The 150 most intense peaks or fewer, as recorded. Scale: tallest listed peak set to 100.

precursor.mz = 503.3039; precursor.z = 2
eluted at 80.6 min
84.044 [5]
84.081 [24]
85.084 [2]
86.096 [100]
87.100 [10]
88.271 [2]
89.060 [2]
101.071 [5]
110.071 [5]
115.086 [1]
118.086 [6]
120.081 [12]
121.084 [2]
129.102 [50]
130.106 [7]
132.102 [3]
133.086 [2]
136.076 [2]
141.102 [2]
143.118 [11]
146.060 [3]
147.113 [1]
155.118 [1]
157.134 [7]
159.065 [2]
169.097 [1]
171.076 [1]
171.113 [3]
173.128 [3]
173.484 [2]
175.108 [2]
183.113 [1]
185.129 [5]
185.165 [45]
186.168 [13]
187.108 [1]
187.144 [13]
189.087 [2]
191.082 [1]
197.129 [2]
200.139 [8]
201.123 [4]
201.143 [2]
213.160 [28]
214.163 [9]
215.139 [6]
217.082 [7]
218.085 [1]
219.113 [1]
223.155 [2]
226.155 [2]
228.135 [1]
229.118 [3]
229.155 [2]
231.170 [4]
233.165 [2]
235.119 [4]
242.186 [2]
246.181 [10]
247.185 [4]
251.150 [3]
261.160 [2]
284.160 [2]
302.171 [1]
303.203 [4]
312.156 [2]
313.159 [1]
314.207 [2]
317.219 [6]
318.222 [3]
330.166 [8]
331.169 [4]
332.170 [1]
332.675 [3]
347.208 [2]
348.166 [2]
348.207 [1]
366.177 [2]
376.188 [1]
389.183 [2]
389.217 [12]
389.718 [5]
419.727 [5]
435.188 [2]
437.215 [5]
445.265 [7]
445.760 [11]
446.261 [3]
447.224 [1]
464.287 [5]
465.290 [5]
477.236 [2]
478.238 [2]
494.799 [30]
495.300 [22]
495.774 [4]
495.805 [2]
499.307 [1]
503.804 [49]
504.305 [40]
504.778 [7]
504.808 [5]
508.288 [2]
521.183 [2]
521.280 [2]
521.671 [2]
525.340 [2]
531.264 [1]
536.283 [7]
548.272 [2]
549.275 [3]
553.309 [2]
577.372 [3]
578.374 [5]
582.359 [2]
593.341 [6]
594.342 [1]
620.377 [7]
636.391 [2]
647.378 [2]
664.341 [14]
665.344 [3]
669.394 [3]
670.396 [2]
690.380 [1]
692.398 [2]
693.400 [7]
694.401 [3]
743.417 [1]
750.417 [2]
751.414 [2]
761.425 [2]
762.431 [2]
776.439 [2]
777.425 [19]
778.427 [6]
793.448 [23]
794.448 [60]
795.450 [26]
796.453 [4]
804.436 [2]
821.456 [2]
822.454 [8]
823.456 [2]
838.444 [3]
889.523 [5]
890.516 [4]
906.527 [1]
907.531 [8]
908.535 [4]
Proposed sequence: VLTDIFAKV [99%]
PTMs: none; Chemical formula: C48H80N10O13; Calculated monoisotopic mass: 1004.5906 Da; Error: +2.6 ppm; Share of listed intensity explained: 32%; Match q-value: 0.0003; Species: Homo sapiens; Measured neutral mass: 1004.593 Da; Order not shown by the fragments: none
Ions assigned: 84.081 imm K-NH3; 85.084 imm K-NH3 M+1; 86.096 imm L/I; 87.100 imm L/I M+1; 118.086 y1; 120.081 imm F; 121.084 imm F M+1; 185.165 a2; 186.168 a2 M+1; 213.160 b2; 214.163 b2 M+1; 229.155 y2-NH3; 246.181 y2; 247.185 y2 M+1; 312.156 int. LTD-H2O; 314.207 b3; 317.219 y3; 318.222 y3 M+1; 330.166 int. LTD; 347.208 int. FAK; 376.188 int. DIF; 447.224 int. DIFA; 464.287 y4; 477.236 int. TDIF; 577.372 y5; 692.398 y6; 793.448 y7; 906.527 y8
Probable co-eluting peptide: HLDAVQLLV [z=2] - 231.170 y2; 251.150 b2; 366.177 b3; 437.215 b4; 536.283 b5; 664.341 b6; 777.425 b7; 890.516 b8

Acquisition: The sample was sourced from Homo sapiens. Sample conditions: run type: fraction series; strain: SK-N-MC expressing HLA-A*02:01; material: cells; health: Ewing sarcoma; treatment: interferon gamma; dose: 100 IU/mL; time: 24 h; extract: HLA class I peptides (bb7.2 immunoprecipitation); fraction: 9. No protease step here; the peptides were measured undigested. Mass spectrometer Orbitrap Fusion, fragmentation HCD.